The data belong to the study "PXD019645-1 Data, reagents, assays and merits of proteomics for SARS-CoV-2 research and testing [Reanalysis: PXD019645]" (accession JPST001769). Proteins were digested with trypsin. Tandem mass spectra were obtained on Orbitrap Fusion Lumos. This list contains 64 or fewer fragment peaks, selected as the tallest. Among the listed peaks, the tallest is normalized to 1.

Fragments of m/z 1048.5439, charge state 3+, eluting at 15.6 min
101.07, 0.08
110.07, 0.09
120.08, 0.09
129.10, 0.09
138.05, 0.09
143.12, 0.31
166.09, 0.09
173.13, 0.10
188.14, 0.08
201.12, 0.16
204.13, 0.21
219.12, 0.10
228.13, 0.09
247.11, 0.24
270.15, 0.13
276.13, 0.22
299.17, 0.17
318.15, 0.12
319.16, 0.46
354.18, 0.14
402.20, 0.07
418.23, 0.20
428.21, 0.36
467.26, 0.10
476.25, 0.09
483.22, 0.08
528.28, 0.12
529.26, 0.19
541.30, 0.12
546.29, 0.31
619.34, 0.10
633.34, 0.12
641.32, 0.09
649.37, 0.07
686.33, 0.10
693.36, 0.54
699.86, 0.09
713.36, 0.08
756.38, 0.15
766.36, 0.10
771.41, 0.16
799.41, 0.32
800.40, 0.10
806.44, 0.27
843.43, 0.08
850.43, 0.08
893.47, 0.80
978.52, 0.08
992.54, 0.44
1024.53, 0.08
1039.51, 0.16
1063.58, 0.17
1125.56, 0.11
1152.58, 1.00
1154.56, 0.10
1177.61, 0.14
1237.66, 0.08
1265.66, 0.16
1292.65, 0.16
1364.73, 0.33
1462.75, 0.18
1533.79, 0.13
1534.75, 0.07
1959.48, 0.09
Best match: ISSVQFHPGAQIVM[Oxidation]VAGLDNAVSLFQVDGK (99%)
Molecular formula: C140H223N37O43S
Bonds covered: 20 of 29
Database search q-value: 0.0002
Observed mass: 3142.610 Da
Order taken from the database: I1-S2, S3-H7, P8-A10, G17-L18, G29-K30
Assignments:
101.07 Imm-Q
110.07 Imm-H
120.08 Imm-F
129.10 y1-18
173.13 a2
201.12 b2
204.13 y2
219.12 internal-VM[Oxidation]-28
228.13 internal-VQ
247.11 internal-VM[Oxidation]
270.15 b3-18
276.13 internal-QF
318.15 internal-M[Oxidation]VA
319.16 y3
354.18 internal-PGAQ
402.20 internal-SSVQ
418.23 y4
467.26 internal-PGAQI
476.25 internal-SLFQ
528.28 y5-18
529.26 y5-17
546.29 y5
633.34 b12^2
693.36 y6
756.38 b14^2
799.41 b7
806.44 y7
893.47 y8
992.54 y9
1024.53 b10
1063.58 y10
1152.58 b11
1177.61 y11
1265.66 b12
1292.65 y12
1364.73 b13
1462.75 y14
1533.79 y15